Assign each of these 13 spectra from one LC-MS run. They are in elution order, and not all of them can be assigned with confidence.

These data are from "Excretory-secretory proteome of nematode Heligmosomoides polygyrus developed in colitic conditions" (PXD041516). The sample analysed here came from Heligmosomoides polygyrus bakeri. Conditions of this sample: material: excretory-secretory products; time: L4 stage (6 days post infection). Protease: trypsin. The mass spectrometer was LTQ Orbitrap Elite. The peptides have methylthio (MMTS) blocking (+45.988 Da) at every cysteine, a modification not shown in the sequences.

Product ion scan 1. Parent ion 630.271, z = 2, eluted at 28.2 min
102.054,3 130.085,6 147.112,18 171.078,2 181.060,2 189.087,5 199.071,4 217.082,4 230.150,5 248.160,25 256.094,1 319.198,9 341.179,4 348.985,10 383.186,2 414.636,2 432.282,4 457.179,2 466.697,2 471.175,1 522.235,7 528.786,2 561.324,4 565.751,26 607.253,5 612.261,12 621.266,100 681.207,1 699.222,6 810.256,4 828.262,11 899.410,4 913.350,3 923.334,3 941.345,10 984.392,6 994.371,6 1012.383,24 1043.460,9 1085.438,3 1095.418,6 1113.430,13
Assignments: y1 at 147.112, y2 at 248.160, y3 at 319.198, y4 at 432.282, y5 at 561.324, y8 at 899.410, y10 at 1043.460, y10(2+) at 522.235, y11(2+) at 565.751, b2 at 217.082, b7 at 699.222, b8 at 828.262, b9 at 941.345, b10 at 1012.383, b11 at 1113.430, y1-17 at 130.085, y2-18 at 230.150, b2-18 at 199.071, b3-18 at 256.094, b7-18 at 681.207, b8-18 at 810.256, b9-18 at 923.334, b10-18 at 994.371, b11-18 at 1095.418, a1 at 102.054, a2 at 189.087, a9 at 913.350, a10 at 984.392, a11 at 1085.438, prec-18(2+) at 621.266
Proposed peptide: ESGSSNDEIATK plus a sodium ion in place of a proton (+21.982 Da), site not determined
Probability correct: 90%
Protein's organism: Heligmosomoides polygyrus; Neutral mass: 1258.527 Da

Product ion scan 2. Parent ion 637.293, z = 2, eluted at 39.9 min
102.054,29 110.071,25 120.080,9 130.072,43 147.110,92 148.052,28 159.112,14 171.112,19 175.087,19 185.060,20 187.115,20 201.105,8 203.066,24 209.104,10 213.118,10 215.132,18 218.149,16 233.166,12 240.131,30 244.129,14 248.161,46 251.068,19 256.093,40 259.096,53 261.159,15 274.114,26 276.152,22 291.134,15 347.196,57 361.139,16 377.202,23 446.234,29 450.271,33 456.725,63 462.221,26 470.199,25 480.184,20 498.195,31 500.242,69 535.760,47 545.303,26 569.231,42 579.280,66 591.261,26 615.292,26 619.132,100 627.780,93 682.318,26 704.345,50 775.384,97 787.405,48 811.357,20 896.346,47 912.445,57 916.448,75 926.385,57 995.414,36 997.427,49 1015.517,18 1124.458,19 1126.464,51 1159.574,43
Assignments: y1 at 147.110, y2 at 276.152, y3 at 347.196, y4 at 462.221, y5 at 591.261, y6 at 704.345, y7 at 775.384, y8 at 912.445, y8(2+) at 456.725, y9(2+) at 500.242, y10(2+) at 535.760, y11(2+) at 579.280, b2 at 203.066, b4 at 361.139, b5 at 498.195, b6 at 569.231, b7 at 682.318, b8 at 811.357, b9 at 926.385, b10 at 997.427, b11 at 1126.464, b3-18 at 256.093, b5-18 at 480.184, a5 at 470.199, prec-18(2+) at 627.780, HA internal at 209.104, E immonium at 102.054, H immonium at 110.071
Proposed peptide: DSASHALEDAEK isolated at M+1
Probability correct: 99%
Modified residues: none; Protein's organism: Heligmosomoides polygyrus; Neutral mass: 1272.571 Da (M+1 peak); Order not shown by the fragments: none

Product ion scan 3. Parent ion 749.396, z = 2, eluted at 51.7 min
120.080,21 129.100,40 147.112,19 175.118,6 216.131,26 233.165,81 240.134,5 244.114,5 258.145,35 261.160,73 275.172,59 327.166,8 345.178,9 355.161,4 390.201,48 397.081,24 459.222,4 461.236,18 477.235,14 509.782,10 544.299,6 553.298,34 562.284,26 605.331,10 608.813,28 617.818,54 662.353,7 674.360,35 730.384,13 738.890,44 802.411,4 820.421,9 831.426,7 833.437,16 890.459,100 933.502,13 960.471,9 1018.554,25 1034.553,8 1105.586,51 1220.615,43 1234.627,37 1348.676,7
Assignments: y1 at 147.112, y2 at 275.172, y4 at 461.236, y5 at 562.284, y8 at 833.437, y9 at 890.459, y10 at 1018.554, y10(2+) at 509.782, y12 at 1234.627, y12(2+) at 617.818, y13(2+) at 674.360, b2 at 261.160, b3 at 390.201, b4 at 477.235, b5 at 605.331, b6 at 662.353, b8 at 820.421, b9 at 933.502, b10 at 1034.553, b11 at 1105.586, b11(2+) at 553.298, b12 at 1220.615, b13 at 1348.676, y2-17 at 258.145, y12-18(2+) at 608.813, b4-18 at 459.222, b8-18 at 802.411, a2 at 233.165, prec-18(2+) at 738.890, ESK-18 internal at 327.166, ESK internal at 345.178, F immonium at 120.080
Proposed peptide: FLESKGSALTADQK isolated at M+3
Probability correct: 99%
Modified residues: none; Neutral mass: 1496.777 Da (M+3 peak); Order not shown by the fragments: S7-A8

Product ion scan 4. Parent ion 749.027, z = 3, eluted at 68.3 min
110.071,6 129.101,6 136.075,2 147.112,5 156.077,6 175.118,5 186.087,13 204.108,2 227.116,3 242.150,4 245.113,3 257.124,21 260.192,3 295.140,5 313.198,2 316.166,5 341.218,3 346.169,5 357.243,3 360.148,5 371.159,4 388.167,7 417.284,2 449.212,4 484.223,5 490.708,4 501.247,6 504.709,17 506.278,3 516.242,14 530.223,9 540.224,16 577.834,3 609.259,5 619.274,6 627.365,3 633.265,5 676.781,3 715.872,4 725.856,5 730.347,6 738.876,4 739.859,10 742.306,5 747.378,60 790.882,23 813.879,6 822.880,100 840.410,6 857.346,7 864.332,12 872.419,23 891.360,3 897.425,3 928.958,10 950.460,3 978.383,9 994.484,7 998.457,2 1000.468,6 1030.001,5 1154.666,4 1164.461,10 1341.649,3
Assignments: y1 at 147.112, y4 at 417.284, y9 at 1000.468, y15(2+) at 822.880, y16(2+) at 872.419, y17(2+) at 928.958, y18(2+) at 994.484, y19(2+) at 1030.001, b2 at 186.087, b3 at 257.124, b4 at 388.167, b5 at 501.247, y1-18 at 129.101, y15-64(2+) at 790.882, y15-18(2+) at 813.879, b5-17 at 484.223, H immonium at 110.071
Proposed peptide: ANAMLVPM(ox)DATITHDDDAAKK isolated at M+1
Probability correct: 75%
Runners-up: ANAMLVP(ox)MDATITHDDDAAKK isolated at M+1, probability 15%
Too few site-determining ions to place the modification firmly.
Protein's organism: Heligmosomoides polygyrus; Neutral mass: 2244.059 Da (M+1 peak)

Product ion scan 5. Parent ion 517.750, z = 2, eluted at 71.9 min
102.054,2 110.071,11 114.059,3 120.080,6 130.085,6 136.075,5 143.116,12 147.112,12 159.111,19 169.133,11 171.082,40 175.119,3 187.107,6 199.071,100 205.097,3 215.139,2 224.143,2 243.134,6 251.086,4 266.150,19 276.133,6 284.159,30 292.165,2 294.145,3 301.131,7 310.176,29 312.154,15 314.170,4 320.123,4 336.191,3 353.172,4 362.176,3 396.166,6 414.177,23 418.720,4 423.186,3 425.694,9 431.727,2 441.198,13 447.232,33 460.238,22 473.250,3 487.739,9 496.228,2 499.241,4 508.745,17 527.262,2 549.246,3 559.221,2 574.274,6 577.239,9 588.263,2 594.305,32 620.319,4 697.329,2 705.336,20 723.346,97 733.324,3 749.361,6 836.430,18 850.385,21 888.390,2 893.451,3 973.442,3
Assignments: y1 at 147.112, y2 at 310.176, y3 at 447.232, y4 at 594.305, y5 at 723.346, y5(2+) at 362.176, y6 at 836.430, y6(2+) at 418.720, y7 at 893.451, b2 at 199.071, b3 at 312.154, b4 at 441.198, b5 at 588.263, b7 at 888.390, y1-17 at 130.085, y2-18 at 292.165, y5-18 at 705.336, y5-18(2+) at 353.172, b3-18 at 294.145, b4-18 at 423.186, a3 at 284.159, prec-18(2+) at 508.745, IE-28 internal at 215.139, IE internal at 243.134, HY internal at 301.131, EFH-18 internal at 396.166, EFH internal at 414.177, IEFH internal at 527.262, EFHY internal at 577.239, E immonium at 102.054, H immonium at 110.071, F immonium at 120.080, Y immonium at 136.075
Proposed peptide: (+26)-DGIEFHYK
Probability correct: 85%
Modified residues: an acetaldehyde adduct on the N-terminus; Protein's organism: Heligmosomoides polygyrus; Neutral mass: 1033.485 Da; Order not shown by the fragments: none

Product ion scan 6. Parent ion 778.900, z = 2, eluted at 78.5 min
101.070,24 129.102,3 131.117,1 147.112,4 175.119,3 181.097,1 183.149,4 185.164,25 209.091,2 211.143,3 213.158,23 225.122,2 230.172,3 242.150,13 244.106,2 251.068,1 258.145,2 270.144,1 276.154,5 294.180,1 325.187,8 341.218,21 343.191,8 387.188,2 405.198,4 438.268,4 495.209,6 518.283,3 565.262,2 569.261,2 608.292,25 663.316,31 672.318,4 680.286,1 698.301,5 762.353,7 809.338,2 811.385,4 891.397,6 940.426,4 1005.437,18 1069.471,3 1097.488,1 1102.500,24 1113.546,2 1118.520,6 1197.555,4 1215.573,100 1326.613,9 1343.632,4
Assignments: y1 at 147.112, y2 at 276.154, y3 at 405.198, y4 at 518.283, y6 at 762.353, y7 at 891.397, y8 at 1005.437, y9 at 1118.520, y10 at 1215.573, y10(2+) at 608.292, y11 at 1343.632, y11(2+) at 672.318, b2 at 213.158, b3 at 341.218, b4 at 438.268, y1-18 at 129.102, y2-18 at 258.145, y3-18 at 387.188, y10-18 at 1197.555, y11-17 at 1326.613, y11-18(2+) at 663.316, a2 at 185.164, PI-28 internal at 183.149, PI internal at 211.143, LQ internal at 242.150, PIN internal at 325.187, PINEDE internal at 698.301, Q immonium at 101.070
Proposed peptide: VLQPINEDEIEEK isolated at M+1
Probability correct: 99%
Modified residues: none; Protein's organism: Heligmosomoides polygyrus; Neutral mass: 1555.785 Da (M+1 peak); Order not shown by the fragments: V1-L2, D8-E9

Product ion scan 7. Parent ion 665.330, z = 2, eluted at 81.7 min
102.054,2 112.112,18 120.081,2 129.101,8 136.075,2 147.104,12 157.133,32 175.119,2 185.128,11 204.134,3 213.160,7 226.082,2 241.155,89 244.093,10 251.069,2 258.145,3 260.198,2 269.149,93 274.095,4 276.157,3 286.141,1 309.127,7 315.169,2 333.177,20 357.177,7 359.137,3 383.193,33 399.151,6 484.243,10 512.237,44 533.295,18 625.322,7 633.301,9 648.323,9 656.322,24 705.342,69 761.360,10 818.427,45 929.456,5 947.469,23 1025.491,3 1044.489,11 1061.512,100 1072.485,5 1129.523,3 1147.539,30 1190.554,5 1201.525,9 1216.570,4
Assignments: y2 at 276.157, y3 at 333.177, y5 at 533.295, y6 at 648.323, y7 at 705.342, y8 at 818.427, y9 at 947.469, y10 at 1061.512, y11 at 1190.554, b2 at 269.149, b3 at 383.193, b4 at 512.237, b5 at 625.322, y1-18 at 129.101, y2-18 at 258.145, y3-18 at 315.169, y9-18 at 929.456, y10-17 at 1044.489, a1 at 112.112, a2 at 241.155, a4 at 484.243, prec-18(2+) at 656.322, EN-18 internal at 226.082, EN internal at 244.093, LGD internal at 286.141, NEL internal at 357.177, E immonium at 102.054
Proposed peptide: (+26)-IENELGDSLGEK
Probability correct: 85%
Modified residues: an acetaldehyde adduct on the N-terminus; Protein's organism: Heligmosomoides polygyrus; Neutral mass: 1328.645 Da; Order not shown by the fragments: S8-L9, E11-K12

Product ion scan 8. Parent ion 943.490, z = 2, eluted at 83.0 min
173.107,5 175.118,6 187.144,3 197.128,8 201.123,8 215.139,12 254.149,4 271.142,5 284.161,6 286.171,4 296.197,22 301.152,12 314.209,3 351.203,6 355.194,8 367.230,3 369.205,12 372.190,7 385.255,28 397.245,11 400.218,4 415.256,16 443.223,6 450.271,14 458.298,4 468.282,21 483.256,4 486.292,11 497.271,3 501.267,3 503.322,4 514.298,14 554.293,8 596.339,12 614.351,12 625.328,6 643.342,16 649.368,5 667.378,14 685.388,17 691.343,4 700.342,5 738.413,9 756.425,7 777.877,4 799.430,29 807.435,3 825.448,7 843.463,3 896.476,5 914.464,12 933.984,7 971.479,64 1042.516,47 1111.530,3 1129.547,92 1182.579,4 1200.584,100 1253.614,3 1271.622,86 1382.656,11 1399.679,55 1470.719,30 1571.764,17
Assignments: y1 at 175.118, y3 at 385.255, y4 at 514.298, y5 at 643.342, y7 at 799.430, y8 at 914.464, y9 at 971.479, y10 at 1042.516, y11 at 1129.547, y12 at 1200.584, y13 at 1271.622, y14 at 1399.679, y14(2+) at 700.342, y15 at 1470.719, y16 at 1571.764, b2 at 215.139, b3 at 314.209, b4 at 415.256, b5 at 486.292, b6 at 614.351, b7 at 685.388, b8 at 756.425, b9 at 843.463, y4-17 at 497.271, y5-18 at 625.328, y11-18 at 1111.530, y12-18 at 1182.579, y13-18 at 1253.614, y14-17 at 1382.656, y14-18(2+) at 691.343, y16-17(2+) at 777.877, b2-18 at 197.128, b3-18 at 296.197, b4-18 at 397.245, b5-18 at 468.282, b6-18 at 596.339, b7-18 at 667.378, b8-18 at 738.413, b9-18 at 825.448, b10-18 at 896.476, a2 at 187.144, a5 at 458.298, prec-18(2+) at 933.984, TV internal at 201.123, AQA internal at 271.142, TAQ internal at 301.152, TAQA internal at 372.190, VTAQ internal at 400.218
Proposed peptide: LTVTAQAASAGDGVEEPLR isolated at M+1
Probability correct: 99%
Modified residues: none; Protein's organism: Heligmosomoides polygyrus; Neutral mass: 1884.965 Da (M+1 peak); Order not shown by the fragments: L1-T2, G13-V14, P17-L18

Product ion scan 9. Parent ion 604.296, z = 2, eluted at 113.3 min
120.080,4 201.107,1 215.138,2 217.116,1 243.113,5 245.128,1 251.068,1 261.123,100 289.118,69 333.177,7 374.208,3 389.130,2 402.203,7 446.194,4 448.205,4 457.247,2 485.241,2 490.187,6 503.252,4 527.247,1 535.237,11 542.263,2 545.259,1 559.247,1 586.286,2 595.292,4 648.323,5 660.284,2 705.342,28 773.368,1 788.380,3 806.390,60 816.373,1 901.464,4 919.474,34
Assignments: y3 at 333.177, y4 at 448.205, y5 at 535.237, y6 at 648.323, y7 at 705.342, y8 at 806.390, y9 at 919.474, b2 at 289.118, b3 at 402.203, b4 at 503.252, y8-18 at 788.380, y9-18 at 901.464, b4-18 at 485.241, b5-18 at 542.263, a2 at 261.123, a3 at 374.208, prec-18(2+) at 595.292, LT internal at 215.138, SDAD internal at 389.130, F immonium at 120.080
Proposed peptide: (+26)-DFLTGLSDADK
Probability correct: 80%
Neutral mass: 1206.577 Da

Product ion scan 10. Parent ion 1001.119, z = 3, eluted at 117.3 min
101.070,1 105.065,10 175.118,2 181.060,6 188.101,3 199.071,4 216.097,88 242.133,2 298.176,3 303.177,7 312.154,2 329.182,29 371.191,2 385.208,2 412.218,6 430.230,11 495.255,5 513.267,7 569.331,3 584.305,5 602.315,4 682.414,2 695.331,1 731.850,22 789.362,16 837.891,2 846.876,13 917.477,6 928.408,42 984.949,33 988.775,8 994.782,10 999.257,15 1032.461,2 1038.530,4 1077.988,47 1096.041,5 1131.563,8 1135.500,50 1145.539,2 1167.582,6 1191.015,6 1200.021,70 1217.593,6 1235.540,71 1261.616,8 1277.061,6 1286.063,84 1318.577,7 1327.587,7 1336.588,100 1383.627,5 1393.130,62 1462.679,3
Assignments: y1 at 175.118, y2 at 303.177, y12 at 1462.679, y12(2+) at 731.850, y13(2+) at 789.362, y14(2+) at 846.876, y15(2+) at 928.408, y16(2+) at 984.949, y17(2+) at 1077.988, y18(2+) at 1135.500, y19(2+) at 1200.021, y20(2+) at 1235.540, y21(2+) at 1286.063, y22(2+) at 1336.588, y23(2+) at 1393.130, b2 at 216.097, b3 at 329.182, b4 at 430.230, b6 at 602.315, b9 at 1032.461, b10 at 1145.539, y19-18(2+) at 1191.015, y21-18(2+) at 1277.061, y22-18(2+) at 1327.587, b2-17 at 199.071, b3-17 at 312.154, b4-18 at 412.218, b5-18 at 513.267, b6-18 at 584.305, a2 at 188.101, prec-18(3+) at 994.782, Q immonium at 101.070
Proposed peptide: SQLTTAEDWLYDDGEEAERPVYEQR isolated at M+1
Probability correct: 99%
Modified residues: none; Neutral mass: 3000.335 Da (M+1 peak); Order not shown by the fragments: S1-Q2, G14-E23

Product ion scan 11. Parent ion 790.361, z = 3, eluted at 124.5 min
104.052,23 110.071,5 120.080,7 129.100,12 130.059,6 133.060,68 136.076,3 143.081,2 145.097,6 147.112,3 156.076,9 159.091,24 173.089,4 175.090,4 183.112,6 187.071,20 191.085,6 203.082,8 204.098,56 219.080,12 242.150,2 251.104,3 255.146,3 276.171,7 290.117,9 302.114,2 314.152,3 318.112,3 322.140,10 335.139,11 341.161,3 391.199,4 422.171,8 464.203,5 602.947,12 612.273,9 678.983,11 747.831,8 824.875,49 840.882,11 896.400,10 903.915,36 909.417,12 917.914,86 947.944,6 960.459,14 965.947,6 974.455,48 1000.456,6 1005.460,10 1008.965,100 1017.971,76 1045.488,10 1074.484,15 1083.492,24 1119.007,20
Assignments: y1 at 133.060, y2 at 204.098, y3 at 335.139, y4 at 422.171, b2 at 276.171, b3 at 391.199, b12(2+) at 747.831, b14(2+) at 824.875, b15(2+) at 917.914, b16(2+) at 974.455, b17(2+) at 1017.971, b18(2+) at 1083.492, b19(2+) at 1119.007, y2-17 at 187.071, y3-17 at 318.112, b16-17(2+) at 965.947, b17-18(2+) at 1008.965, b18-18(2+) at 1074.484, SM-28 internal at 191.085, SM internal at 219.080, LQ internal at 242.150, SMA internal at 290.117, PGW internal at 341.161, M immonium at 104.052, H immonium at 110.071, F immonium at 120.080, Y immonium at 136.076, W immonium at 159.091
Proposed peptide: FKDENFDLQHYGPGWLSMAN
Probability correct: 90%
Modified residues: none; Protein's organism: Heligmosomoides polygyrus; Neutral mass: 2368.061 Da; Order not shown by the fragments: F1-K2, E4-G12, P13-G14

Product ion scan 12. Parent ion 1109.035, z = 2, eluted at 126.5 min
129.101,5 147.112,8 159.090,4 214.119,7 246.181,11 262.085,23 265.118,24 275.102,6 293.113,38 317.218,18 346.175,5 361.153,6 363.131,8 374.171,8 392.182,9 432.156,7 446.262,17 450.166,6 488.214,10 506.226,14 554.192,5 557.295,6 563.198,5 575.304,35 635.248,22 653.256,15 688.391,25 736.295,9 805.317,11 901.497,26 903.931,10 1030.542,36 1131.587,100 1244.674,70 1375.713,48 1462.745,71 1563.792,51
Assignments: y1 at 147.112, y2 at 246.181, y3 at 317.218, y4 at 446.262, y5 at 575.304, y6 at 688.391, y8 at 901.497, y9 at 1030.542, y10 at 1131.587, y11 at 1244.674, y12 at 1375.713, y13 at 1462.745, y14 at 1563.792, b2 at 293.113, b3 at 392.182, b4 at 506.226, b5 at 653.256, y1-18 at 129.101, y5-18 at 557.295, y16-18(2+) at 903.931, b2-18 at 275.102, b3-18 at 374.171, b4-18 at 488.214, b5-18 at 635.248, b6-18 at 736.295, a2 at 265.118, VN internal at 214.119, NM(ox) internal at 262.085, VNM(ox) internal at 361.153, NM(ox)T internal at 363.131, NM(ox)TS internal at 450.166
Proposed peptide: EYVNM(ox)TSMLTENVIEEAVK isolated at M+1
Probability correct: 90%
Modified residues: oxidation on M5; Protein's organism: Heligmosomoides polygyrus; Neutral mass: 2216.055 Da (M+1 peak); Order not shown by the fragments: E1-Y2, N12-V13

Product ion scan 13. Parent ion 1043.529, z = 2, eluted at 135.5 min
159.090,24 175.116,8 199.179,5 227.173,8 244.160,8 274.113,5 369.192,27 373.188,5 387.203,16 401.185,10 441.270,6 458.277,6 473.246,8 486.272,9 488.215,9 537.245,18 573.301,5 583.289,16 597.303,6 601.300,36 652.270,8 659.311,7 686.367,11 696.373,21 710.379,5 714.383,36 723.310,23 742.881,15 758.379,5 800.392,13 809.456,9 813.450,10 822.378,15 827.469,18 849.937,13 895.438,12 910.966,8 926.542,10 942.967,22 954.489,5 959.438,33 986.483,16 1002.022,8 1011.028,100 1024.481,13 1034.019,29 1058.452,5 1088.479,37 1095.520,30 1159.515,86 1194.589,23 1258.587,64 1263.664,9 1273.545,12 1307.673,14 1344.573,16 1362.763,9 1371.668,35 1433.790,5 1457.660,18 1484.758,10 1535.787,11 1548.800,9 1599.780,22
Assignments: y1 at 175.116, y4 at 537.245, y5 at 652.270, y6 at 723.310, y7 at 822.378, y8 at 959.438, y9 at 1088.479, y10 at 1159.515, y11 at 1258.587, y12 at 1371.668, y13 at 1484.758, y13(2+) at 742.881, y14 at 1599.780, y14(2+) at 800.392, y15(2+) at 849.937, y16(2+) at 942.967, y17(2+) at 986.483, b3 at 387.203, b4 at 486.272, b5 at 601.300, b6 at 714.383, b7 at 827.469, b8 at 926.542, b11 at 1263.664, b13 at 1433.790, b14 at 1548.800, y3-17 at 373.188, y4-64 at 473.246, y6-64 at 659.311, y7-64 at 758.379, y8-64 at 895.438, y9-64 at 1024.481, y10-64 at 1095.520, y11-64 at 1194.589, y12-64 at 1307.673, y14-64 at 1535.787, y16-64(2+) at 910.966, y17-64(2+) at 954.489, b3-18 at 369.192, b5-18 at 583.289, b6-18 at 696.373, b7-18 at 809.456, a4 at 458.277, a5 at 573.301, prec-64(2+) at 1011.028, prec-18(2+) at 1034.019, WVD internal at 401.185, VDLL internal at 441.270, SWVD internal at 488.215, W immonium at 159.090
Proposed peptide: ISWVDLLVAEHVADM(ox)TNR isolated at M+1
Probability correct: 99%
Modified residues: oxidation on M15; Neutral mass: 2085.043 Da (M+1 peak); Order not shown by the fragments: M15-N17